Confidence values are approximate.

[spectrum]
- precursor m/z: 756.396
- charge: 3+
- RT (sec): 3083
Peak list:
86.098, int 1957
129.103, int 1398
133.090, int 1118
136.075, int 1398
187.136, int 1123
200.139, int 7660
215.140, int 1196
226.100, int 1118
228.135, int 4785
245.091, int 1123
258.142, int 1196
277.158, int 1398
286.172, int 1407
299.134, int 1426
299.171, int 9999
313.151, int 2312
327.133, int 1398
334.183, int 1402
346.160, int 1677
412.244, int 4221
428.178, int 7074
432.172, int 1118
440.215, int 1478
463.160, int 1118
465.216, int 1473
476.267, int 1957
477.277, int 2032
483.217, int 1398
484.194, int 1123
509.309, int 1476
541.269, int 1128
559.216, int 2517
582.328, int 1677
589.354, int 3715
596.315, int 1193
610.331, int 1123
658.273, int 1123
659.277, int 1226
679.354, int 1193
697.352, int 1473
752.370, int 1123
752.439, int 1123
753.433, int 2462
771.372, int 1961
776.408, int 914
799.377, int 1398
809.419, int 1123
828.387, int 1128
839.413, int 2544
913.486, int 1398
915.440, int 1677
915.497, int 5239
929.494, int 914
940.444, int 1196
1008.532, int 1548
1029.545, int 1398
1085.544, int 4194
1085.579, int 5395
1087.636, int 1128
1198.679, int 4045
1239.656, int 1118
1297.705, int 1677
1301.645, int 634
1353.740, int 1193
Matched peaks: 476.267 y(4)+; 589.354 y(5)+ +L; 915.497 y(7)+ +YY; 1085.579 y(9)+ +GL; 1198.679 y(10)+ +L; 228.135 b(2)+ +(+57.02)-AV; 299.171 b(3)+ +A; 509.309 b(5)+ +IP; 839.413 b(8)+ +SQD; 1239.656 b(12)+; 129.103 y(1)-H2O+; 258.142 y(2)-H2O+; 286.172 y(5)-H2O++; 200.139 a(2)+; 313.151 int PSQ; 327.133 int YY; 428.178 int PSQD; 440.215 int LYY; 559.216 int PSQDM; 86.098 Imm-L/I; 136.075 Imm-Y
Peptide matches:
#1 (+57.02)-AVAIPSQDMVLGLYYLSLEK - 0.75

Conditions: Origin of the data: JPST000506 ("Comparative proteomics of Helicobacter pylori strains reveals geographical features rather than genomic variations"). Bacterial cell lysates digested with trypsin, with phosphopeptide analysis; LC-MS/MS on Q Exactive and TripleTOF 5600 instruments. The peptides come from proteins digested with trypsin.